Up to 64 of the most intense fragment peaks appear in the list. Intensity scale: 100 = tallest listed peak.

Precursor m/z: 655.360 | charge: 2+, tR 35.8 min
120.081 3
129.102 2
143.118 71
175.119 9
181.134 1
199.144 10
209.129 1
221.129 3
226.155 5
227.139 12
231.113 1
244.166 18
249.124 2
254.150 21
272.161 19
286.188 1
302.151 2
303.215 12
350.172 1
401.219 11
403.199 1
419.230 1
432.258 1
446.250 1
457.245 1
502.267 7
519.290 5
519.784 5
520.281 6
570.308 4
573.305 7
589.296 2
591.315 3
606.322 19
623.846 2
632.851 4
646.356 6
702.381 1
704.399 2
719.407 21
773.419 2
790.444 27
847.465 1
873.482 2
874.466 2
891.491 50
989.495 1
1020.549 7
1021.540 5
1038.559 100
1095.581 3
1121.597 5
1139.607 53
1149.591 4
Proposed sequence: [Carbamidomethyl]-ITFTALSSEKR
Match probability: 80%
What each peak is: 120.081: Imm-F | 143.118: a1 | 175.119: y1 | 221.129: int. TF-CO | 231.113: int. TF-H2O | 244.166: a2 | 249.124: int. TF | 254.150: b2-H2O | 272.161: b2 | 286.188: y2-NH3 | 303.215: y2 | 350.172: int. TFT | 401.219: b3-H2O | 419.230: b3 | 432.258: y3 | 446.250: y8²⁺ | 502.267: b4-H2O | 519.290: y4 | 519.784: y9²⁺ | 520.281: b4 | 570.308: y10²⁺ | 573.305: b5-H2O | 589.296: y5-NH3 | 591.315: b5 | 606.322: y5 | 646.356: parent-H2O²⁺ | 702.381: y6-NH3 | 704.399: b6 | 719.407: y6 | 773.419: b7-H2O | 790.444: y7 | 873.482: y8-H2O | 874.466: y8-NH3 | 891.491: y8 | 989.495: b9-H2O | 1020.549: y9-H2O | 1021.540: y9-NH3 | 1038.559: y9 | 1121.597: y10-H2O | 1139.607: y10

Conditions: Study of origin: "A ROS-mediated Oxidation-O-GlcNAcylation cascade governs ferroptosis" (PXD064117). Species of origin: Homo sapiens. Proteolytic enzyme: trypsin. MS2 spectra: HCD, acquired on Orbitrap Fusion Lumos.